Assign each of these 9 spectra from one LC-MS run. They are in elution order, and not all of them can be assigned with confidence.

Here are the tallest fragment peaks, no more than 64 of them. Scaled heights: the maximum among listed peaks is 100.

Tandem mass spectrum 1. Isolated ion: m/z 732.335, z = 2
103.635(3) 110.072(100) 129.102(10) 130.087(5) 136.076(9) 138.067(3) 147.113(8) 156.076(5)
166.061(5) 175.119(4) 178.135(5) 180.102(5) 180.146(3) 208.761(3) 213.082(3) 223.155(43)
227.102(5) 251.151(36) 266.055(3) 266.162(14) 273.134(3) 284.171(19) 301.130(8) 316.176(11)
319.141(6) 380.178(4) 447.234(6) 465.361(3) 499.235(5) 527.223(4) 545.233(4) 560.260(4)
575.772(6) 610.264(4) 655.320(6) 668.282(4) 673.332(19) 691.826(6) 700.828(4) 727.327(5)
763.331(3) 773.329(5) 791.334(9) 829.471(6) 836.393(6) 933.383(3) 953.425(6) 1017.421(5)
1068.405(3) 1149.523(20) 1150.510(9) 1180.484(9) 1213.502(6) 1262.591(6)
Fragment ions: immonium H 110.072 | a2 223.155 | b2 251.151 | y9-CH4SO 1149.523 | y5 673.332 | y2 284.171 | y2-H2O 266.162 | y1-H2O 129.102 | immonium Y 136.076 | b9 1180.484 | b6 791.334 | y1 147.113 | int. YH 301.130 | y6 836.393 | y9 1213.502 | y5-H2O 655.320 | y3 447.234 | int. PE 227.102 | y1-NH3 130.087 | b6-H2O 773.329 | b8 1017.421 | a4 499.235 | b3-H2O 380.178 | b5-H2O 610.264 | b4 527.223 | int. YH-CO 273.134
Peptide: HLM(ox)ETYPEYHK
Estimated confidence: almost certain, 99%
Close rivals: none close

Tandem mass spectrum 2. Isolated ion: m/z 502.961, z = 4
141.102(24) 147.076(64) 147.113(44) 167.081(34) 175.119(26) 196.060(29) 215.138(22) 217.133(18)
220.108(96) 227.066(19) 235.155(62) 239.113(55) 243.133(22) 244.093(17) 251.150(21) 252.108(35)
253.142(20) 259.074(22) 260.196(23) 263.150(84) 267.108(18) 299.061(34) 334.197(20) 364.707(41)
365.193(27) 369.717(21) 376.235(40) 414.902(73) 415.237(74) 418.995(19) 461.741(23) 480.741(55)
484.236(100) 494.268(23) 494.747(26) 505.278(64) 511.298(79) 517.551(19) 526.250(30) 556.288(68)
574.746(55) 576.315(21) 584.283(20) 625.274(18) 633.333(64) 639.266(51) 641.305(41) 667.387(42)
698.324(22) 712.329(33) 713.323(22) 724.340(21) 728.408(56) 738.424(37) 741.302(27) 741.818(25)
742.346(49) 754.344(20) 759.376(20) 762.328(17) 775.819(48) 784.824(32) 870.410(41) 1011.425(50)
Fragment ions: y1 147.076 | b2 239.113 | b10²⁺ 574.746 | b11²⁺ 639.266 | b9 1011.425 | b14-H2O²⁺ 775.819 | b14²⁺ 784.824 | b13²⁺ 741.302
Peptide: THGHGQTYEHEFGSMYQ
Estimated confidence: highly likely, 85%
Close rivals: none close

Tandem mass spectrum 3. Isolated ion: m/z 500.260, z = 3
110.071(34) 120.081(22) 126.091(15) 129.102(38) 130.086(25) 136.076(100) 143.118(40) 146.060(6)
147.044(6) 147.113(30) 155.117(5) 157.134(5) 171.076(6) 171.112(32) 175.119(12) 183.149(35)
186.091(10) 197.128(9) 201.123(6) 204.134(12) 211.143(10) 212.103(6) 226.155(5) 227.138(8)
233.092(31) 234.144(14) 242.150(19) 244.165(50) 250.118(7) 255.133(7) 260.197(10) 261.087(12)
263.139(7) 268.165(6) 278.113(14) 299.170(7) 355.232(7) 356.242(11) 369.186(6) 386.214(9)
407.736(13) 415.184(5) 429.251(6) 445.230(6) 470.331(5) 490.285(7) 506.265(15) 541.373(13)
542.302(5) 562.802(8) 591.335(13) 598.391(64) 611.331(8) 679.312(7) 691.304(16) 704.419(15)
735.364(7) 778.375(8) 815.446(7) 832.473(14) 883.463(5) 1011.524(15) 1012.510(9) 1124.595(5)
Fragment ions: immonium Y 136.076 | y1-H2O 129.102 | immonium H 110.071 | y1 147.113 | y1-NH3 130.086 | int. LGA 242.150 | y10²⁺ 506.265 | y10 1011.524 | y2 234.144 | b2 278.113 | b2-NH3 261.087 | y11²⁺ 562.802 | y12²⁺ 611.331 | a2 250.118 | int. PLG 268.165 | y8 883.463 | y11 1124.595
Peptide: YNPLGAN(deam)GHQLVSK
Estimated confidence: more likely than not, 75%
Close rivals: YNPLGANGHQ(deam)LVSK, less likely, 5%

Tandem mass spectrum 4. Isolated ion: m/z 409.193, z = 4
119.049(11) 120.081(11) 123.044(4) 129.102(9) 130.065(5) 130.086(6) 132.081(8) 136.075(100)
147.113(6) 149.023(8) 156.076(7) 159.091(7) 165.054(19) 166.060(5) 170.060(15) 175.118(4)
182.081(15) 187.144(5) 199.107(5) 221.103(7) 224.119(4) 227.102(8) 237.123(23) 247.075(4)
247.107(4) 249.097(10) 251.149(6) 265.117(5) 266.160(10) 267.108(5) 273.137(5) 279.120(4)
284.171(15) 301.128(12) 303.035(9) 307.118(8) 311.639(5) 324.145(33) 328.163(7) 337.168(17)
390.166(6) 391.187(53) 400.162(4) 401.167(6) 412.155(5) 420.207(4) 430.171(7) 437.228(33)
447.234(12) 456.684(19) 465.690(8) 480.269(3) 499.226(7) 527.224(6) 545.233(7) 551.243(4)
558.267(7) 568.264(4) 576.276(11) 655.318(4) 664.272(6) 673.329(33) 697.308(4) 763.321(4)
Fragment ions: immonium Y 136.075 | b3 437.228 | y5 673.329 | b2 324.145 | int. TY-CO 237.123 | y5²⁺ 337.168 | y2 284.171 | y3 447.234 | int. YH 301.128 | y4 576.276 | y2-H2O 266.160 | y1-H2O 129.102 | int. PE 227.102 | immonium W 159.091 | y4-H2O 558.267 | y5-H2O²⁺ 328.163 | int. EYH 430.171 | int. PEYH 527.224 | int. YPE 390.166 | int. HL 251.149 | y1 147.113 | y1-NH3 130.086 | int. TY 265.117 | int. PE-CO 199.107 | y3²⁺ 224.119 | b4 568.264 | int. TY-H2O 247.107 | y5-H2O 655.318 | b5 697.308
Peptide: WHLMETYPEYHK
Estimated confidence: almost certain, 99%
Close rivals: none close

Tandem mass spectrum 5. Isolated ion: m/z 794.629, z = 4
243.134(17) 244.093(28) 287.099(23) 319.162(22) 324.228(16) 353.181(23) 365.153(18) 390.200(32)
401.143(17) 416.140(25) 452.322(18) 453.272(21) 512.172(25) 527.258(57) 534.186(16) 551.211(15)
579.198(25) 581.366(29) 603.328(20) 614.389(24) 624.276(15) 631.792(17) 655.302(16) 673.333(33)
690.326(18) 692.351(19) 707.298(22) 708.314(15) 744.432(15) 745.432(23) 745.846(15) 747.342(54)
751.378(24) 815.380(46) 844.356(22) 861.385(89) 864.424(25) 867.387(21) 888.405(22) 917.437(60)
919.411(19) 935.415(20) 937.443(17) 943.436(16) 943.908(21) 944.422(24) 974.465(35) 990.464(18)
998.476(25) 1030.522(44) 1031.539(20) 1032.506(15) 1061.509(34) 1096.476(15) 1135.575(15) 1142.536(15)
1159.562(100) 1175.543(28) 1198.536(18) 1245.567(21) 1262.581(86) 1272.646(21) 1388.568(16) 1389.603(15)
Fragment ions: b10 1159.562 | y8 861.385 | y12 1262.581 | b8 917.437 | y5 527.258 | y7 747.342 | b9 1030.522 | y9 974.465 | y10 1061.509 | y4 390.200 | int. NE 244.093 | y11 1175.543 | b4 416.140 | b5 579.198 | b3 287.099 | b6 707.298 | y17²⁺ 888.405 | y8-NH3 844.356 | y3 319.162 | y18-NH3²⁺ 943.908 | b11 1272.646 | int. PLIE 453.272 | b12-NH3²⁺ 692.351 | int. KPLI 452.322 | y6 690.326 | int. DNNG 401.143 | y12²⁺ 631.792 | int. IE 243.134 | int. PLI 324.228 | y18-H2O²⁺ 943.436 | a5 551.211 | b10-NH3 1142.536
Peptide: N(deam)GNEYKPLIEIQDNNGISNSINGYHADGK
Estimated confidence: highly likely, 85%
Close rivals: NGN(deam)EYKPLIEIQDNNGISNSINGYHADGK, less likely, 10%

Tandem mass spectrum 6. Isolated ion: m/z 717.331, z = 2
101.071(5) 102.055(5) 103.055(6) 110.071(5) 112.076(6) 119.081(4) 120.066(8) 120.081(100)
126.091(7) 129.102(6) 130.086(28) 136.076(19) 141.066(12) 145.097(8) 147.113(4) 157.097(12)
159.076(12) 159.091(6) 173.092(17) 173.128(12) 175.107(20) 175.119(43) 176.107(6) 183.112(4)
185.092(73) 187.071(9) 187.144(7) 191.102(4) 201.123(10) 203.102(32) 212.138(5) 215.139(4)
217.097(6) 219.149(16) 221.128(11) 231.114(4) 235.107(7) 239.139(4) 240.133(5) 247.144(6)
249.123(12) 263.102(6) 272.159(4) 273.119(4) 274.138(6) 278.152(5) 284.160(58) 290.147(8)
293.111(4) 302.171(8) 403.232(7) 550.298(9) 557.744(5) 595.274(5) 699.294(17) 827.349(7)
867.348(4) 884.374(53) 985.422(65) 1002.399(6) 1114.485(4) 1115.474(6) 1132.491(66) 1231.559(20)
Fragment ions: immonium F 120.081 | b2-H2O 185.092 | y9 1132.491 | y8 985.422 | b3-H2O 284.160 | y1 175.119 | b2 203.102 | y10 1231.559 | a2 175.107 | y5 699.294 | int. VF-CO 219.149 | int. TG-H2O 141.066 | int. FT 249.123 | int. TV-CO 173.128 | int. TG 159.076 | int. FT-CO 221.128 | int. TV 201.123 | y2 290.147 | b3 302.171 | y6 827.349 | y3 403.232 | int. VF 247.144 | y9-NH3 1115.474 | y9-H2O²⁺ 557.744 | immonium Q 101.071 | int. TV-H2O 183.112 | y9-H2O 1114.485 | int. FT-H2O 231.114 | y2-NH3 273.119
Peptide: TTVFTGQC[+45.9877]FIDR
Estimated confidence: highly likely, 90%
Close rivals: none close

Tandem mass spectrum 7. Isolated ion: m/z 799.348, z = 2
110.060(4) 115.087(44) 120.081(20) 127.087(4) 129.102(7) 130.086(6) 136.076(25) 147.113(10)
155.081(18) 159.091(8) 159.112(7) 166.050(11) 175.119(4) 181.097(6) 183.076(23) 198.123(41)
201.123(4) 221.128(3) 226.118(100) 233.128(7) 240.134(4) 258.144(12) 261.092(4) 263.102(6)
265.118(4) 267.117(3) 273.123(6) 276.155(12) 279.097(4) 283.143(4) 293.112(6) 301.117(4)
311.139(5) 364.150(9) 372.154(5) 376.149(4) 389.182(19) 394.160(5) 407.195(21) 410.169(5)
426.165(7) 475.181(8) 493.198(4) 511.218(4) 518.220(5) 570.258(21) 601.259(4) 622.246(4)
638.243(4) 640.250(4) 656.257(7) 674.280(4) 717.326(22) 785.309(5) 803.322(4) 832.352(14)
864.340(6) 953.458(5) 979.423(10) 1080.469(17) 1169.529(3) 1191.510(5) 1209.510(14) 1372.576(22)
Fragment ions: b2 226.118 | a2 198.123 | immonium Y 136.076 | y5 717.326 | y10 1372.576 | y3 407.195 | y4 570.258 | immonium F 120.081 | b3 389.182 | y8 1080.469 | y6 832.352 | y9 1209.510 | y2 276.155 | y2-H2O 258.144 | y7 979.423 | y1 147.113 | int. TFD 364.150 | int. DFY 426.165 | y1-H2O 129.102 | y1-NH3 130.086 | int. FD 263.102 | int. YE 293.112 | b7-NH3 864.340 | int. FY 311.139 | b4 518.220 | int. FDF 410.169 | int. YET 394.160 | b3-NH3 372.154 | b5-H2O 601.259 | int. YET-H2O 376.149 | int. FY-CO 283.143 | int. YE-CO 265.118 | int. TFDF 511.218 | int. ME 261.092
Peptide: (+26)-AQYETFDFYMEK
Estimated confidence: highly likely, 85%
Close rivals: none close

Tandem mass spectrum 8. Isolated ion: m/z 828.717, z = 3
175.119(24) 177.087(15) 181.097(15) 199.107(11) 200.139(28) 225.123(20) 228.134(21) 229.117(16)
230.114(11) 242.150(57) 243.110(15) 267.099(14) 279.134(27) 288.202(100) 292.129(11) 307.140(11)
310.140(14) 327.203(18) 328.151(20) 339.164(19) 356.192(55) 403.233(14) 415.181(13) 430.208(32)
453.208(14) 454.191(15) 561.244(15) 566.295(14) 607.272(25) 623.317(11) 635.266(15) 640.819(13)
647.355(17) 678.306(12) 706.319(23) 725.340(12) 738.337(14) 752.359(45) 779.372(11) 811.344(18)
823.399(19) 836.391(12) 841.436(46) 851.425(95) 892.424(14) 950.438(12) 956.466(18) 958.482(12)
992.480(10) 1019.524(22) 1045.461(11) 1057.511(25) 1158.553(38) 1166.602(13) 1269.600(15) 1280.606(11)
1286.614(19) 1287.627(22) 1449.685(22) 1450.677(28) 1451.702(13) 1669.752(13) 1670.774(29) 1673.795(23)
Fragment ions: b8 851.425 | b7 752.359 | int. PAFN 430.208 | b15 1673.795 | b10 1019.524 | int. PTE 328.151 | y8 811.344 | int. PTESGY 635.266 | y2 177.087 | int. PTE-H2O 310.140 | b5 566.295 | b4 453.208 | b11 1166.602 | b12²⁺ 640.819 | int. DLGE 415.181 | b12 1280.606 | int. GYA 292.129 | b6 623.317 | b18-NH3²⁺ 992.480
Peptide: LSHDLGEVPAFNMYVPTESGYAS
Estimated confidence: highly likely, 90%
Close rivals: none close

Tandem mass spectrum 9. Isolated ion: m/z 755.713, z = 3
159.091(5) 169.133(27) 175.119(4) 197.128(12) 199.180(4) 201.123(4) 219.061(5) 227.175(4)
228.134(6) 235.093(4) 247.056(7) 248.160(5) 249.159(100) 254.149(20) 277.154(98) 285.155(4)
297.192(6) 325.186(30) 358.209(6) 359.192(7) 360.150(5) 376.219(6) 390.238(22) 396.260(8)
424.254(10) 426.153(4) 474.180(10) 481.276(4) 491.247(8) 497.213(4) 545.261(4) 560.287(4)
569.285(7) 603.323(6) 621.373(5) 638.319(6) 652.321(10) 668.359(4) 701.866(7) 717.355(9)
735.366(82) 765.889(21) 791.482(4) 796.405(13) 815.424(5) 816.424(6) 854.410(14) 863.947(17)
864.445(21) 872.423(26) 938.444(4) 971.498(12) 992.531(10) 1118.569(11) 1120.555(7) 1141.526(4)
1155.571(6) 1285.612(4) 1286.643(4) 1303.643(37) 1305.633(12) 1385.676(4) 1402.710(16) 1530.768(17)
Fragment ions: a2 249.159 | b2 277.154 | b6 735.366 | y11 1303.643 | int. PVGA 325.186 | int. PV-CO 169.133 | y7 872.423 | b3 390.238 | y16²⁺ isotope 864.445 | b14²⁺ 765.889 | int. PVG 254.149 | y16²⁺ 863.947 | b14 1530.768 | y12 1402.710 | y7-H2O 854.410 | int. PV 197.128 | y8 971.498 | y9 1118.569 | int. PVGAV 424.254 | y11²⁺ 652.321 | b6-H2O 717.355 | y4 491.247 | y12²⁺ 701.866 | y3-NH3 359.192 | int. C[+45.9877]P 247.056 | y5 638.319 | y3 376.219 | int. VGA 228.134 | y3-H2O 358.209 | y15²⁺ 815.424 | int. C[+45.9877]P-CO 219.061 | y2 248.160 | int. HPFD 497.213 | int. LL 227.175 | int. VGQ 285.155 | int. LL-CO 199.180 | y11-H2O 1285.612 | int. PVGAVG 481.276 | y12-NH3 1385.676 | y17²⁺ 938.444
Peptide: YLLC[+45.9877]PVGAVGQFVHPFDQTK
Estimated confidence: highly likely, 90%
Close rivals: none close

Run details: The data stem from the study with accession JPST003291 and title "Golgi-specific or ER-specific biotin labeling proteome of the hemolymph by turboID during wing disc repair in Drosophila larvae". Sample origin: Drosophila melanogaster. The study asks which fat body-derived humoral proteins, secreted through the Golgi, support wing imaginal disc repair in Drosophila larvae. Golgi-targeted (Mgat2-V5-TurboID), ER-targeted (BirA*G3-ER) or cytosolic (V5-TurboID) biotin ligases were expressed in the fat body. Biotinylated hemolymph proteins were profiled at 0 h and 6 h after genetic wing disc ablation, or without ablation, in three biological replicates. Conditions of this sample: material: larval hemolymph; genotype: fat body Mgat2-V5-TurboID (Golgi-targeted); treatment: wing disc ablation. Protease: trypsin. Recorded with HCD fragmentation (instrument: Q Exactive).